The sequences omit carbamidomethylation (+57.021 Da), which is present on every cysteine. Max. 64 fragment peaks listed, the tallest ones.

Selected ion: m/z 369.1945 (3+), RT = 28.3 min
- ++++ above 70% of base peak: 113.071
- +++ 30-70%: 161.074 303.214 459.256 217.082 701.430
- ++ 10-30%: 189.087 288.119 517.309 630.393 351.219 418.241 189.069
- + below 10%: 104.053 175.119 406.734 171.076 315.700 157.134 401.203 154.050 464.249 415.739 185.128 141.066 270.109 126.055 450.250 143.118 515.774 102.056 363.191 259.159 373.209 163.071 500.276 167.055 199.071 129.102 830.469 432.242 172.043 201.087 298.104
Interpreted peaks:
102.056: imm(E)
104.053: imm(M)
157.134: internal AL-CO
161.074: a2
175.119: y1
185.128: internal AL
189.069: b2
189.087: internal SE-CO
199.071: internal SE-H2O
201.087: internal EA
217.082: internal SE
259.159: y4^2
270.109: internal SEA-H2O
288.119: internal SEA
303.214: y2
315.700: y5^2
351.219: y6^2
363.191: precursor-H2O^3
401.203: internal SEAL
406.734: y7-H2O^2
415.739: y7^2
418.241: y3
450.250: y8-H2O^2
459.256: y8^2
515.774: y9-H2O^2
517.309: y4
630.393: y5
701.430: y6
830.469: y7
Proposed peptides:
* GMSEALVDKR (high, 99%)
Chemical formula: C45H80N14O16S | Precursor mass error: +1.7 ppm | Cleavages seen: 8 of 9

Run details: The sample material stems from Homo sapiens. Sample conditions: strain: Jurkat; extract: K-GG peptide immunoprecipitation; method: SILAC triple labelling (light/medium/heavy), basic reversed-phase fractionation; fraction: basic reversed-phase fraction 8. Digestion protease: trypsin. Fragmentation was done with HCD.